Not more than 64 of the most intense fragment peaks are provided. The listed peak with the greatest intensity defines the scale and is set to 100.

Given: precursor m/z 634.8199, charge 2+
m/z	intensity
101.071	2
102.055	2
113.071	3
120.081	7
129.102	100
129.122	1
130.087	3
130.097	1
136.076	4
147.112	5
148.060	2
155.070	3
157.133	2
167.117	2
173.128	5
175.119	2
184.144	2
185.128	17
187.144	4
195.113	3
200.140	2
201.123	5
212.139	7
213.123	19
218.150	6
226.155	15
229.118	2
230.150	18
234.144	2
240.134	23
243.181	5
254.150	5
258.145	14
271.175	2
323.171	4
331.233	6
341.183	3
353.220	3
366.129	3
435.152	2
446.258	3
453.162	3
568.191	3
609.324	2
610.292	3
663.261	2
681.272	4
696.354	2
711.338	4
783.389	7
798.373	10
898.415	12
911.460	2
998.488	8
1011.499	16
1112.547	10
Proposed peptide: [Carbamidomethyl]-VTIDSSYDIAK, probability 85%
Mods: carbamidomethylation on the N-terminus; Chemical formula: C55H89N13O21; Matched intensity: 65%; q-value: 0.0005; Observed mass: 1267.625 Da; Order taken from the database: none
Annotation: a1 = 129.10 | y1-NH3 = 130.09 | immonium Y = 136.08 | y1 = 147.11 | int(IA-CO) = 157.13 | int(IA) = 185.13 | y2-H2O = 200.14 | y2-NH3 = 201.12 | y2 = 218.15 | int(ID) = 229.12 | a2 = 230.15 | b2-H2O = 240.13 | b2 = 258.15 | y3 = 331.23 | b3-H2O = 353.22 | int(SYD) = 366.13 | y4 = 446.26 | int(DSSY) = 453.16 | y5 = 609.32 | y6 = 696.35 | y7 = 783.39 | y8 = 898.42 | y9 = 1011.50 | y10 = 1112.55

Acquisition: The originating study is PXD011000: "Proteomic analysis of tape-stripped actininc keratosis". Sampled organism(s): Homo sapiens. Experimental condition: material: tape-stripped skin stratum corneum; clinical group: normal skin. Proteolytic enzyme: trypsin. Precursors were fragmented using HCD; instrument: Q Exactive.